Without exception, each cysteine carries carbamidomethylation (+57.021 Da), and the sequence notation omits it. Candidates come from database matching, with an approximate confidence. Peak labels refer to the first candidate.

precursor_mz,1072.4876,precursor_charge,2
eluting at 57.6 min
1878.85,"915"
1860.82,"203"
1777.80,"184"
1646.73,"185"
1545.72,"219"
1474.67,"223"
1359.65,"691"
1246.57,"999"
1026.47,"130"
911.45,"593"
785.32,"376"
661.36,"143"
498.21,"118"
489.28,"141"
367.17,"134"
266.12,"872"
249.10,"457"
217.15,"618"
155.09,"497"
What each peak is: y4 = 489.28, y6 +TA = 661.36, y8 +SY = 911.45, y9 +D = 1026.47, y11 +GY = 1246.57, y12 +I = 1359.65, y13 +D = 1474.67, y14 +A = 1545.72, y16 +MT = 1777.80, y17 +T = 1878.85, b2 +HQ = 266.12, b3 +T = 367.17, b4 +M = 498.21, b7 +TAD = 785.32, y17-H2O = 1860.82, b2-NH3 = 249.10
ID: HQTMTADIGYDSYTASINR
ID confidence: secure
Runners-up: none
Formula: C90H138N26O33S
Share of listed intensity explained: 83%
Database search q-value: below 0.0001
From protein: Lipoprotein (IGS65_006560, A0AAX1K0W3)
Protein positions: 78-96
Taxon: Streptococcus mutans
Order not shown by the fragments: H1-Q2, G9-Y10, S12-Y13, T14-A15, S16-R19

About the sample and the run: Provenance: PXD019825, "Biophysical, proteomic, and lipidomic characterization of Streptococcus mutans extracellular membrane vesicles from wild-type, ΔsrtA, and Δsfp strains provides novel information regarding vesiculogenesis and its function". Taxon: Streptococcus mutans serotype C. Conditions of this sample: material: cytoplasmic membrane; medium: Terleckyj defined medium; genotype: srtA deletion. enzyme=trypsin. Data were collected on Q Exactive HF.